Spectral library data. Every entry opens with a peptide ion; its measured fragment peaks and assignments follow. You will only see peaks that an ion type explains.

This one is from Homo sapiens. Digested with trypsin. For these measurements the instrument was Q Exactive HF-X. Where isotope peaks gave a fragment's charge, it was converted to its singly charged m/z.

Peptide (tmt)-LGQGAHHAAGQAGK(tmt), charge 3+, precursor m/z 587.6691
110.071	100 "imm. H"
230.170	27 "whole tag"
343.254	4 "b1"
376.276	14 "y1"
433.298	15 "y2"
465.760	5 "b7^2+"
504.336	17 "y3"
528.336	6 "b3"
585.357	17 "b4"
628.400	21 "a5"
656.395	38 "b5"
689.417	7 "y5"
760.453	8 "y6"
765.459	17 "a6"
793.455	14 "b6"
831.491	5 "y7"
Match probability: 99%